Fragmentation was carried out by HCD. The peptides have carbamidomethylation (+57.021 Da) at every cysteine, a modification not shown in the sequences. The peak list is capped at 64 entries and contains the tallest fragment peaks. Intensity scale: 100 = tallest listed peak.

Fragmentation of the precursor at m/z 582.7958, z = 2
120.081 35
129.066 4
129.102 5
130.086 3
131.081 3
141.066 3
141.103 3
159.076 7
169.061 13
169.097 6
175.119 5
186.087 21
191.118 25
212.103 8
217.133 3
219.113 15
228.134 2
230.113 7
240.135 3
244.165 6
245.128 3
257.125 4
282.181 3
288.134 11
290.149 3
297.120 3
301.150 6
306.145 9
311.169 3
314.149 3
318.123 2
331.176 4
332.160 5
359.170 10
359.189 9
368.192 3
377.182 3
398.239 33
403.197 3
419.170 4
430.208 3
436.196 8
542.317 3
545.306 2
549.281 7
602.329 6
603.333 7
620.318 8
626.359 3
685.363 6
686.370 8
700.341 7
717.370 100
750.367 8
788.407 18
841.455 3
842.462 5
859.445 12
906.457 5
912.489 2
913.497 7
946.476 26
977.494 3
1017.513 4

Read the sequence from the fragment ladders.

Precursor at m/z 582.7958 and 2+, hence neutral mass 1163.577 Da.

y fragments, read from the C-terminus, starting with one water and one proton (19.018):
y1 175.119: +156.101 = R
y3 436.196: +261.077 = possibly C(+57.02) + T, or M(+15.99) + N (order not shown)
y4 549.281: +113.085 = L/I
y5 620.318: +71.037 = A
y6 717.370: +97.052 = P
y7 788.407: +71.037 = A
y8 859.445: +71.038 = A
y9 946.476: +87.031 = S
y10 1017.513: +71.037 = A
From: last y ion; to: whole peptide (MH+); difference: 147.07 = F

b ions: N-terminus first, starting mass one proton (1.007):
b2 219.113: +218.106 = possibly A + F (order not shown)
b3 306.145: +87.032 = S
b4 377.182: +71.037 = A

Together the steps give FASAAPAL{261.077}R, with each open stretch written as its mass. Leu and Ile weigh the same, so both are written L.

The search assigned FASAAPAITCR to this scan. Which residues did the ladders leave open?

261.077: TC[Carbamidomethyl], 261.078 by calculation
The whole peptide comes to 1163.576 Da, against 1163.577 measured.

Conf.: very high
Peak annotations: imm F (120.081); internal-AS-CO (131.081); internal-AS-H2O (141.066); internal-AP-CO (141.103); internal-AS (159.076); internal-AP (169.097); y(1)+ (175.119); a(2)+ (191.118); internal-ASA-H2O (212.103); b(2)+ (219.113); internal-ASA (230.113); internal-AAP (240.135); internal-PAI (282.181); b(3)-H2O+ (288.134); internal-ASAA (301.150); b(3)+ (306.145); internal-AAPA (311.169); y(2)-NH3+ (318.123); b(4)-H2O+ (359.170); y(6)++ (359.189); b(4)+ (377.182); y(3)-NH3+ (419.170); b(5)-H2O+ (430.208); y(3)+ (436.196); y(4)+ (549.281); y(5)+ (620.318); y(6)-NH3+ (700.341); y(6)+ (717.370); y(7)+ (788.407); y(8)+ (859.445); y(9)+ (946.476); y(10)+ (1017.513)
Probably mixed in: GQAGVM[Oxidation]GFPGPK, charge 2, m/z 581.29; its peaks: b(2)+ (186.087); y(2)+ (244.165); b(3)+ (257.125); y(4)+ (398.239); y(5)+ (545.306); y(6)+ (602.329)